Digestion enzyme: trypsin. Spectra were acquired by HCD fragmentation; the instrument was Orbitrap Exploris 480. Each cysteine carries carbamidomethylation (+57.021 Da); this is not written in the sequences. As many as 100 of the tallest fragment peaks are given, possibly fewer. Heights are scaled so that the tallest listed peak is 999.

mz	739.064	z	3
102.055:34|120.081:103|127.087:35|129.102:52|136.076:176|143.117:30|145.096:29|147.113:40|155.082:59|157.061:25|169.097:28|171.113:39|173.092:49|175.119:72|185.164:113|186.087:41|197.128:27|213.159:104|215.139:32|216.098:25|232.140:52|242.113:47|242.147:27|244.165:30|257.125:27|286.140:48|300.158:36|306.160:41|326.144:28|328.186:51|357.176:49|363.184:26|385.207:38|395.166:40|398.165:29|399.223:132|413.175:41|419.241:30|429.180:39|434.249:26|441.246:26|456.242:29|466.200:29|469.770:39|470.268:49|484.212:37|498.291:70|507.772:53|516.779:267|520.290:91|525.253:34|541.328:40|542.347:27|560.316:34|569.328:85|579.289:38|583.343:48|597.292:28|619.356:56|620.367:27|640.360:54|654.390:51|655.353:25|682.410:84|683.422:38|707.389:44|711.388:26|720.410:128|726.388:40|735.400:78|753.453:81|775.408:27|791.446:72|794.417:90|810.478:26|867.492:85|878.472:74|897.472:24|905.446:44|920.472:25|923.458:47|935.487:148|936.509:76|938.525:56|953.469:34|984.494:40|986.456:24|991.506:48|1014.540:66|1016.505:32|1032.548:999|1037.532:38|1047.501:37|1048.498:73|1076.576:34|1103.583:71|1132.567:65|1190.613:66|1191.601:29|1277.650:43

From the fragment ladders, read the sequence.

The precursor, m/z 739.064 with charge state 3+, has neutral mass 2214.170 Da.

Here is the y series, read from the C-terminus and starting from water plus a proton (19.018):
y1 175.119: +156.101 = R
y2 306.160: +131.041 = M
y3 419.241: +113.081 = L/I
y4 520.290: +101.049 = T
y5 619.356: +99.066 = V
y6 720.410: +101.054 = T
y7 791.446: +71.036 = A
y8 878.472: +87.026 = S
y9 935.487: +57.015 = G
y10 1032.548: +97.061 = P
y11 1103.583: +71.035 = A
y12 1190.613: +87.030 = S
y13 1277.650: +87.037 = S
From the last y ion to the whole peptide (MH+): 937.53 = a stretch that the mass alone does not identify

For the b series, read from the N-terminus and start from a proton (1.007):
b2 213.159: +212.152 = possibly L/I + V (order not shown)
b3 328.186: +115.027 = D
b4 399.223: +71.037 = A
b5 498.291: +99.068 = V
b6 569.328: +71.037 = A
b7 682.410: +113.082 = L/I
b8 753.453: +71.043 = A
b9 810.478: +57.025 = G
b10 867.492: +57.014 = G
b11 938.525: +71.033 = A

Combined: <212.152>DAVALAGGASSAPGSATVTLMR. These steps give only the mass of each gap. Mass does not tell L from I, so L stands for either.

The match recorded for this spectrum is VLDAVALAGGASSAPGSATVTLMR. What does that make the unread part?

Gap 212.152 -> VL (212.152)
Whole peptide: calculated 2214.168 Da, measured 2214.170.

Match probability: 99%
Annotation: 127.09 int PG-CO, 143.12 int AV-CO, 145.10 int AT-CO, 155.08 int PG, 171.11 int AV, 173.09 int AT, 175.12 y(1), 185.16 a(2), 186.09 int AGG, 197.13 int TL-H2O, 213.16 b(2), 215.14 int TL, 216.10 int GAS, 242.11 int PGS, 242.15 int AVA, 257.13 int AGGA, 286.14 int DAV, 306.16 y(2), 328.19 b(3), 357.18 int DAVA, 399.22 b(4), 419.24 y(3), 498.29 b(5), 507.77 y(10)-H2O 2+, 516.78 y(10) 2+, 520.29 y(4), 569.33 b(6), 619.36 y(5), 682.41 b(7), 720.41 y(6), 753.45 b(8), 791.45 y(7), 810.48 b(9), 867.49 b(10), 878.47 y(8), 935.49 y(9), 938.53 b(11), 1014.54 y(10)-H2O, 1032.55 y(10), 1103.58 y(11), 1190.61 y(12), 1277.65 y(13)
Looks chimeric with: APLPGGEIPNADYESFANSLR [z=3] - 169.10 b(2), 560.32 y(5), 735.40 b(8), 794.42 y(7), 923.46 y(8), 1132.57 b(12)